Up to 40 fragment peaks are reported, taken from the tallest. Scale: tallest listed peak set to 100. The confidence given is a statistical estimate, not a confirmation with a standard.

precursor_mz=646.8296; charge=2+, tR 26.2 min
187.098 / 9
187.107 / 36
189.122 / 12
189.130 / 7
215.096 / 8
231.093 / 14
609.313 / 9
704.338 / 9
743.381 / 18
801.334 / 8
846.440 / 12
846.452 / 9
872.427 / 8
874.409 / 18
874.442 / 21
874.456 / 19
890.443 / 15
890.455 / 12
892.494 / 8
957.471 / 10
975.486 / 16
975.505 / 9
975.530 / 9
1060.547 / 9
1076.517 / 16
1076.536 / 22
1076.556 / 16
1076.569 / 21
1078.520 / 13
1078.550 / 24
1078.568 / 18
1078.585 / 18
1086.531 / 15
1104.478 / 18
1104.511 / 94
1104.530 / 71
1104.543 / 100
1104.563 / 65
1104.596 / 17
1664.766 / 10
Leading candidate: DVGEFRAVTELG
Estimated confidence: 99%
Elemental formula: C56H89N15O20; Theoretical neutral mass: 1291.6408 Da; Mass error: +3.0 ppm; Bond coverage: 7 of 11; Precursor neutral mass: 1291.645 Da; Order not fixed by the main ion series: D1-V2, G3-E4, F5-R6, A7-V8
Annotated peaks: 187.107 (a2), 189.122 (y2), 215.096 (b2), 609.313 (b11 2+), 704.338 (b6), 846.440 (a8), 874.442 (b8), 874.456 (y8-H2O), 892.494 (y8), 957.471 (b9-H2O), 975.486 (b9), 1060.547 (y10-H2O), 1076.536 (a10), 1078.550 (y10), 1086.531 (b10-H2O), 1104.530 (b10)

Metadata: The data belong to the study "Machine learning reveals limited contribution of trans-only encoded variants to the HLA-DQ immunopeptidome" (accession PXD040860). The sample material stems from Homo sapiens. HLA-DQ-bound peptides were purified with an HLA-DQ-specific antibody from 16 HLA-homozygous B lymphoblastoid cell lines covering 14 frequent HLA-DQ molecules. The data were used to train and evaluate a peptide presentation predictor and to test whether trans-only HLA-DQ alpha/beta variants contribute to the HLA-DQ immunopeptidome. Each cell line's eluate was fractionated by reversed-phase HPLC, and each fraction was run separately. These are peptides measured without any protease digest. Instrument | TripleTOF 5600.